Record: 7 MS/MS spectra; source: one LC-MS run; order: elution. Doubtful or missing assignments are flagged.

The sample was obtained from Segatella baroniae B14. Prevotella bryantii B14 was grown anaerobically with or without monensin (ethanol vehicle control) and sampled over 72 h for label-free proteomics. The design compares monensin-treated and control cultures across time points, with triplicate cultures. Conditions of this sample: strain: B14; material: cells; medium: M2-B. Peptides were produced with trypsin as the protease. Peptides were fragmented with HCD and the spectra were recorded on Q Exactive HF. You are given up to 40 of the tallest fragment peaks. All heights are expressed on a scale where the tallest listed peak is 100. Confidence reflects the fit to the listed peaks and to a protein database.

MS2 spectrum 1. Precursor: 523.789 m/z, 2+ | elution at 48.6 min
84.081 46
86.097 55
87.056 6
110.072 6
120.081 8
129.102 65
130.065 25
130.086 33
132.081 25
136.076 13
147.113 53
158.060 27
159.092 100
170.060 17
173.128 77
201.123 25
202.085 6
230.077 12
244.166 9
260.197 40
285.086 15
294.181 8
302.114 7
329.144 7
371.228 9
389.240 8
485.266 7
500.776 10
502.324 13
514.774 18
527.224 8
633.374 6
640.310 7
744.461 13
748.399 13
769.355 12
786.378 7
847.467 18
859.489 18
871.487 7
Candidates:
* WDNKLELK with an M+1 precursor (very strong, 99%)
Mods: none
Matched intensity: 62%
Source protein: Uncharacterized protein (PBR_2219, D8DWZ1)
Residues whose order the peaks leave open: N3-K4
Explained peaks: y_1 147.113, y_2 260.197, y_3 389.240, y_4 502.324, y_6 744.461, y_7 859.489, b_2 302.114, b_6 786.378, y_1-18 129.102, y_1-17 130.086, y_3-18 371.228, b_4-17 527.224, b_5-17 640.310, b_6-17 769.355, parent-17^2 514.774, int. DN 230.077, imm K-17 84.081, imm L/I 86.097, imm N 87.056, imm W 159.092

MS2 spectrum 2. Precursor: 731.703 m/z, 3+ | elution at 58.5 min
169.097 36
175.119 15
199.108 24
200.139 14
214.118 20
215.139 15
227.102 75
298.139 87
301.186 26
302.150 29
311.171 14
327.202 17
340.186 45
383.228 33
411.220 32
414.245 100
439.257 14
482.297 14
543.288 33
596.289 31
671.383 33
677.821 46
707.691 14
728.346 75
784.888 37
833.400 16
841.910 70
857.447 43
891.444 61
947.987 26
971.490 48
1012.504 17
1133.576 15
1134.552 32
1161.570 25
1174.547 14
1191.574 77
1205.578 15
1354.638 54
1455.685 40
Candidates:
* APEIVNLTYGYNGEKEPAAR with an M+1 precursor (very strong, 99%)
Mods: none
Matched intensity: 89%
Source protein: OmpA-related protein (PBR_2166, D8DWT8)
Residues whose order the peaks leave open: G13-E14, P17-A19
Explained peaks: y_1 175.119, y_4 414.245, y_5 543.288, y_6 671.383, y_8 857.447, y_9 971.490, y_10 1134.552, y_11 1191.574, y_11^2 596.289, y_12 1354.638, y_12^2 677.821, y_13 1455.685, y_13^2 728.346, y_14^2 784.888, y_15^2 841.910, y_16^2 891.444, y_17^2 947.987, y_18^2 1012.504, y_19^3 707.691, b_2 169.097, b_3 298.139, b_4 411.220, y_11-17 1174.547, y_15-17^2 833.400, a_4 383.228, int. PE-28 199.108, int. VN 214.118, int. LT 215.139, int. PE 227.102, int. IVN 327.202, int. PEI 340.186, int. PEIV 439.257

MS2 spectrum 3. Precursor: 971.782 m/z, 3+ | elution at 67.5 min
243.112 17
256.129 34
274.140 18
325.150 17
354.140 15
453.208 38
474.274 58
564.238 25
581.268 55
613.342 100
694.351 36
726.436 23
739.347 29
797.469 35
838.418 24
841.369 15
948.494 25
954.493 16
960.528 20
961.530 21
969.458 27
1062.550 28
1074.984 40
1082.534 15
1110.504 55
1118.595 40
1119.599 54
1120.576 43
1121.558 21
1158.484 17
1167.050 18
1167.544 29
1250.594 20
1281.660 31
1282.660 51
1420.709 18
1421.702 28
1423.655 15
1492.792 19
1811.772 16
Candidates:
* TTAVPTFNNNNYYNSELMVTESTSSK with an M+1 precursor (weak, 55%)
Explained peaks: y_7 739.347, y_8 838.418, y_9 969.458, y_10 1082.534, b_3 274.140, b_3-18 256.129

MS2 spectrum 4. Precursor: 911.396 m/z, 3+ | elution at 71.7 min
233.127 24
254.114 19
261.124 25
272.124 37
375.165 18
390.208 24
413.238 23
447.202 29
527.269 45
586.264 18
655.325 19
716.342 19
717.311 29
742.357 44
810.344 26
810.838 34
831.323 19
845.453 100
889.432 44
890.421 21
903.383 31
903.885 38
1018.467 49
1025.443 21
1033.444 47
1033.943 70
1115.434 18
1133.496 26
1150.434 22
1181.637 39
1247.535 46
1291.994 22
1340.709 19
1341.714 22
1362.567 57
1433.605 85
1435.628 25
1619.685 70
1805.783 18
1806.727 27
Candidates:
* STTFNNPYWWADNDEFSQHTNR with an M+2 precursor (strong, 95%)
Mods: none
Matched intensity: 68%
Source protein: Putative membrane protein (PBR_2390, D8DUB4)
Residues whose order the peaks leave open: S1-N6, P7-Y8, T20-R22
Explained peaks: y_3 390.208, y_4 527.269, y_5 655.325, y_6 742.357, y_7 889.432, y_8 1018.467, y_9 1133.496, y_10 1247.535, y_11 1362.567, y_12 1433.605, y_12^2 717.311, y_13 1619.685, y_13^2 810.344, y_14 1805.783, y_14^2 903.383, y_16^2 1033.444, b_3-18 272.124, int. PY-28 233.127, int. PY 261.124, int. NPY 375.165, int. PYW 447.202, y_13^2 isotope 810.838, y_14^2 isotope 903.885, y_16^2 isotope 1033.943

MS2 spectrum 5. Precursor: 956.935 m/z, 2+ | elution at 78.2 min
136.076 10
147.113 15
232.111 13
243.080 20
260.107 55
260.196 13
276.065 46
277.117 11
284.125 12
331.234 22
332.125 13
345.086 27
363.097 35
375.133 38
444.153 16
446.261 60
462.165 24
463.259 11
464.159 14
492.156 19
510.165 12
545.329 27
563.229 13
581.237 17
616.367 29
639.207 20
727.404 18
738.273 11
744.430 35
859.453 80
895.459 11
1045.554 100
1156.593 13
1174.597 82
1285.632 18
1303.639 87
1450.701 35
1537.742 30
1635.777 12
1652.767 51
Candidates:
* VC[Carbamidomethyl]DSFEESVDQAVDALK with an M+1 precursor (very strong, 99%)
Mods: carbamidomethylation on C2
Matched intensity: 85%
Source protein: Ribosomal subunit interface protein (raiA, D8DU26)
Residues whose order the peaks leave open: V1-C2, S8-V9
Explained peaks: y_1 147.113, y_2 260.196, y_3 331.234, y_4 446.261, y_5 545.329, y_6 616.367, y_7 744.430, y_8 859.453, y_10 1045.554, y_11 1174.597, y_12 1303.639, y_13 1450.701, y_14 1537.742, y_15 1652.767, b_2 260.107, b_3 375.133, b_4 462.165, b_6 738.273, y_7-17 727.404, y_11-18 1156.593, y_12-18 1285.632, b_4-18 444.153, a_2 232.111, int. C[Carbamidomethyl]D 276.065, int. FE 277.117, int. C[Carbamidomethyl]DS-18 345.086, int. C[Carbamidomethyl]DS 363.097, int. C[Carbamidomethyl]DSF 510.165

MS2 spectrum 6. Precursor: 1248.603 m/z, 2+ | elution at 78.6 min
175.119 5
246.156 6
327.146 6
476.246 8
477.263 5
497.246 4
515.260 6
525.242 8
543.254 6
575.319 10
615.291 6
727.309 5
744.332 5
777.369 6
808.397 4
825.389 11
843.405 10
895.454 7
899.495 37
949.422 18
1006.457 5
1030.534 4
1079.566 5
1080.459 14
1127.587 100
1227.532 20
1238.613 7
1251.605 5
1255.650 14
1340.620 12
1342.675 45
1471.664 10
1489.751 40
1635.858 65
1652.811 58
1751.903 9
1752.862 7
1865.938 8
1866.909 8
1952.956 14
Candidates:
* EVAGWSNVYFSQPMPNIVTEAR with an M+1 precursor (very strong, 99%)
Mods: none
Matched intensity: 67%
Source protein: Endoglucanase E (PBR_1985, D8DWF3)
Residues whose order the peaks leave open: E1-W5, P15-I17, T19-E20
Explained peaks: y_1 175.119, y_2 246.156, y_4 476.246, y_5 575.319, y_8 899.495, y_9 1030.534, y_10 1127.587, y_11 1255.650, y_12 1342.675, y_13 1489.751, y_14 1652.811, y_15 1751.903, y_16 1865.938, y_17 1952.956, b_5 543.254, b_7 744.332, b_8 843.405, b_9 1006.457, y_11-17 1238.613, b_5-18 525.242, b_7-17 727.309, b_8-18 825.389, a_5 515.260

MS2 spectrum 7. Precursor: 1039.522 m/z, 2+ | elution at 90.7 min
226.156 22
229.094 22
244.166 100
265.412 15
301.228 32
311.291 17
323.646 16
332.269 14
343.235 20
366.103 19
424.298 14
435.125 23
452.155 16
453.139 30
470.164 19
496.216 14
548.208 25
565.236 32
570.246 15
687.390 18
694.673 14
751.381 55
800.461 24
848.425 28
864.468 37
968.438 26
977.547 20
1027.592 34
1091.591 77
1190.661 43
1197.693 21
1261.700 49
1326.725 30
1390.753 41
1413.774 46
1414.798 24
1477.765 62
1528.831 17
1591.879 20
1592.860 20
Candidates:
* NNGGGSLSEAVNIINM[Oxidation]FVPK with an M+1 precursor (strong, 95%)
Mods: oxidation on M16
Matched intensity: 59%
Source protein: Carboxy-processing protease (PBR_0012, D8DXI2)
Residues whose order the peaks leave open: G3-L7, N15-F17, P19-K20
Explained peaks: y_2 244.166, y_3 343.235, y_6 751.381, y_7 864.468, y_8 977.547, y_9 1091.591, y_10 1190.661, y_11 1261.700, y_12 1390.753, y_13 1477.765, b_2 229.094, y_2-18 226.156, y_9-64 1027.592, y_11-64 1197.693, y_13-64 1413.774, b_6-17 470.164, b_11-18 968.438